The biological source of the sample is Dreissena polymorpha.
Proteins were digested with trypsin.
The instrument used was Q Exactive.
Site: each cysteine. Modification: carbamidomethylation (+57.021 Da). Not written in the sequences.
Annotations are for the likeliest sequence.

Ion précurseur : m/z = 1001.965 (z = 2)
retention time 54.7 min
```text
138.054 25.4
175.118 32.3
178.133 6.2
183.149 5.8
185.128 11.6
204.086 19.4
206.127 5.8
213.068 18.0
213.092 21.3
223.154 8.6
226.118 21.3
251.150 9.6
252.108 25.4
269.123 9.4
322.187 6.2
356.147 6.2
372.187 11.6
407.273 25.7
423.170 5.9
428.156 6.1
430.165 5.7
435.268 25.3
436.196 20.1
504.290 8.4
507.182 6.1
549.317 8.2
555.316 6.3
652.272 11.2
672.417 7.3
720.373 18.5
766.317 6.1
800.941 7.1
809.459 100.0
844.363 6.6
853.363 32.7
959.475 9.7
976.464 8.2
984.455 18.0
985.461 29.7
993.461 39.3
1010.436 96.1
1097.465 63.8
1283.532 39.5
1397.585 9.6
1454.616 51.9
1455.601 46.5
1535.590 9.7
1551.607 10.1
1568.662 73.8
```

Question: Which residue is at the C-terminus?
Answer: That is arginine (R).

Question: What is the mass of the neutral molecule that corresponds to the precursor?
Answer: 2001.915 Da; that is (m/z − 1.00728) times 2.

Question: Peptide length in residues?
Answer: The peptide is 17 residues long.

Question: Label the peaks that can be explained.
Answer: {"175.118": "y1", "436.196": "y3", "652.272": "y5", "766.317": "y6", "1010.436": "y8", "1097.465": "y9", "1283.532": "y10", "1397.585": "y11", "1454.616": "y12", "1568.662": "y13", "853.363": "y14++", "185.128": "b2", "435.268": "b4", "549.317": "b5", "720.373": "b7", "1551.607": "y13-NH3", "844.363": "y14-H2O++", "976.464": "b9-NH3", "407.273": "a4", "993.461": "p-NH3++", "223.154": "int. LH-CO", "251.150": "int. LH", "252.108": "int. HN", "322.187": "int. ALH", "423.170": "int. HNGN"}

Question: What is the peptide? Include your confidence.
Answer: LALHNGNWSPFNSETCR (99%)

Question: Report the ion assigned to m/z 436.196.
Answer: m/z 436.196 is labelled y3, which refers to the last 3 residues (TCR), charge 1+.

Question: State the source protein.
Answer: Peflin (DPMN_024587, A0A9D4LMS8), residues 155 to 171.